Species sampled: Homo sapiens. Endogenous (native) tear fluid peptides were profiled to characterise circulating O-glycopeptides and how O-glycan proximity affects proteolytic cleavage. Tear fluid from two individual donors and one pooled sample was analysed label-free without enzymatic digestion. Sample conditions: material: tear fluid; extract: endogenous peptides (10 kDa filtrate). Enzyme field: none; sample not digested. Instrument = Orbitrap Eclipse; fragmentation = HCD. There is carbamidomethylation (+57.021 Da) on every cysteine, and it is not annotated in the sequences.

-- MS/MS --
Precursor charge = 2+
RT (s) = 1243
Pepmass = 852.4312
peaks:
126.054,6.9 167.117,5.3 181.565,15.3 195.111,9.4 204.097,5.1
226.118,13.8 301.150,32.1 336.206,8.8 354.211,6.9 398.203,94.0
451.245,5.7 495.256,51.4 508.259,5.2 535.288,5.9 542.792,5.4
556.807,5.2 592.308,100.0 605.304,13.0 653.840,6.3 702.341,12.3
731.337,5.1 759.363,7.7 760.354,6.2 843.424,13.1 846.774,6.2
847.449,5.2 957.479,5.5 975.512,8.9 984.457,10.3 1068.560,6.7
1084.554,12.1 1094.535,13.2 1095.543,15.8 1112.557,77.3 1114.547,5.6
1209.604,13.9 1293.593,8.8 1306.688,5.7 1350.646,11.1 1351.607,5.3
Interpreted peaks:
- 204.097: y2
- 301.150: y3
- 398.203: y4
- 495.256: y5
- 592.308: y6
- 843.424: y9
- 1350.646: y14
- 354.211: b3
- 975.512: b10
- 1112.557: b11
- 1209.604: b12
- 605.304: b12²⁺
- 1306.688: b13
- 653.840: b13²⁺
- 731.337: y15-NH3²⁺
- 336.206: b3-H2O
- 957.479: b10-H2O
- 1094.535: b11-H2O
- 1095.543: b11-NH3
- 167.117: int. PP-CO
- 195.111: int. PP
- 226.118: int. PQ
Candidate: KPQGPPQQGGHPPPPQG
Probability correct: 99%
PTMs: none; Molecular formula: C75H114N24O22; Matched intensity: 79%; Protein match: Salivary acidic proline-rich phosphoprotein 1/2 (PRH1, P02810); Residues: 90-106; Taxon: Homo sapiens